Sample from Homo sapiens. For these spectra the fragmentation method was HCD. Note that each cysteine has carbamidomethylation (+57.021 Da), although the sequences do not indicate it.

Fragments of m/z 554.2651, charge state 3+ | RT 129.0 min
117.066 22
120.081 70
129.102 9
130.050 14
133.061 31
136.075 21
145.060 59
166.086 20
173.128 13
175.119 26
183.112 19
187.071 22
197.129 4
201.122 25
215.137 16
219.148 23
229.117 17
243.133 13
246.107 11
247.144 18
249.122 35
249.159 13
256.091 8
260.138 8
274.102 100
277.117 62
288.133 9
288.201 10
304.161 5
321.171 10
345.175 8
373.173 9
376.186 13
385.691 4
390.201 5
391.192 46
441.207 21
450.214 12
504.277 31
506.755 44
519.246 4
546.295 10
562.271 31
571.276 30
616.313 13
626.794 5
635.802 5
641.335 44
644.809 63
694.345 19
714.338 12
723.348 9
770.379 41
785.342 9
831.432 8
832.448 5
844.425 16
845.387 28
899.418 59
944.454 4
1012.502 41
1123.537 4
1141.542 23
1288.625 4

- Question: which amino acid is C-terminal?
  That is arginine (R).

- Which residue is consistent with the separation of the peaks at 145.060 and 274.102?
  It works out to 129.042, which fits glutamate (E) (residue mass 129.043).

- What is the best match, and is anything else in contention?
  SGEVFEIEEHISER - near certain

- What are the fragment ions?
  a2 at 117.066, imm F at 120.081, b2 at 145.060, int(IS-CO) at 173.128, y1 at 175.119, int(IS-H2O) at 183.112, int(GE) at 187.071, int(IS) at 201.122, int(EI-CO) at 215.137, int(VF-CO) at 219.148, int(EV) at 229.117, int(EI) at 243.133, a3 at 246.107, int(VF) at 247.144, int(FE-CO) at 249.122, b3-H2O at 256.091, b3 at 274.102, int(FE) at 277.117, y2 at 304.161, y5++ at 321.171, a4 at 345.175, b4 at 373.173, int(EVF) at 376.186, y6++ at 385.691, int(FEI) at 390.201, y3 at 391.192, y7-H2O++ at 441.207, y7++ at 450.214, y4 at 504.277, y8++ at 506.755, int(FEIE) at 519.246, y9-H2O++ at 562.271, y9++ at 571.276, b11-H2O++ at 626.794, b11++ at 635.802, y5 at 641.335, y10++ at 644.809, y11++ at 694.345, y6 at 770.379, y7 at 899.418, y8 at 1012.502, y9-H2O at 1123.537, y9 at 1141.542, y10 at 1288.625

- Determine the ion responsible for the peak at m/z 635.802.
  The signal at m/z 635.802 is annotated b11++: the first 11 residues (SGEVFEIEEHI), charge 2+.

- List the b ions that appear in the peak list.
  b2, b3, b4 and b11.

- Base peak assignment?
  The m/z 274.102 peak is b3, meaning the first 3 residues (SGE), charge 1+.

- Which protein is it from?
  U4/U6 small nuclear ribonucleoprotein Prp4 (PRPF4, O43172), residues 69 to 82.